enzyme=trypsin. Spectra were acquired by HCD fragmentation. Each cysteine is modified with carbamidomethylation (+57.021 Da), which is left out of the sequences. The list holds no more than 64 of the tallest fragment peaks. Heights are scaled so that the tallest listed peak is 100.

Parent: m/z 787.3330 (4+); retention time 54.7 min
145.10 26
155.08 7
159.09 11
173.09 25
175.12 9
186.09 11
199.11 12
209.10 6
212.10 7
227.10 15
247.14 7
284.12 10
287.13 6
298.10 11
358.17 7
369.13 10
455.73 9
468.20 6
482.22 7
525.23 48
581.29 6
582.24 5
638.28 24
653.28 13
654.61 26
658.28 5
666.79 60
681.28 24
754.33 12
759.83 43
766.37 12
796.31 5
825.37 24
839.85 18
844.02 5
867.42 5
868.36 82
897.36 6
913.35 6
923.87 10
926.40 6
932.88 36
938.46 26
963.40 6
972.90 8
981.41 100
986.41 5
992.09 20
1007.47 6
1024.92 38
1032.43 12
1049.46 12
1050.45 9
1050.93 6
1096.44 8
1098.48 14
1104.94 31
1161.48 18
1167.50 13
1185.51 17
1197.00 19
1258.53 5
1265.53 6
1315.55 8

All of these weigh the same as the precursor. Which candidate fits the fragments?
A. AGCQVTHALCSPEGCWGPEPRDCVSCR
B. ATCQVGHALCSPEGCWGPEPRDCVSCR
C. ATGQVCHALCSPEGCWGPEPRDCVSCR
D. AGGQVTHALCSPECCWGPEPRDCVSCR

Answer: C

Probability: 99%
Matched peaks: 145.10 [a2], 155.08 [b2-H2O], 159.09 [immonium W], 173.09 [b2], 175.12 [y1], 186.09 [GQ internal], 199.11 [PE-CO internal], 209.10 [HA internal], 212.10 [b3-H2O], 227.10 [PE internal], 284.12 [PEG internal], 287.13 [TGQ internal], 298.10 [CH internal], 358.17 [b4], 369.13 [CHA internal], 468.20 [VCHA internal], 482.22 [CHAL internal], 525.23 [y8 2+], 638.28 [y10 2+], 654.61 [y16 3+], 658.28 [y11-NH3 2+], 666.79 [y11 2+], 681.28 [y5], 754.33 [b7], 759.83 [y12 2+], 796.31 [y6], 825.37 [b8], 839.85 [y13 2+], 844.02 [y21 3+], 868.36 [y14 2+], 897.36 [y22 3+], 923.87 [y15-H2O 2+], 932.88 [y15 2+], 938.46 [b9], 972.90 [y16-NH3 2+], 981.41 [y16 2+], 992.09 [y25 3+], 1024.92 [y17 2+], 1032.43 [y8-NH3], 1049.46 [y8], 1098.48 [b10], 1104.94 [y18 2+], 1161.48 [y19 2+], 1167.50 [b11-H2O], 1185.51 [b11], 1197.00 [y20 2+], 1258.53 [y10-NH3], 1265.53 [y21 2+], 1315.55 [y11-NH3]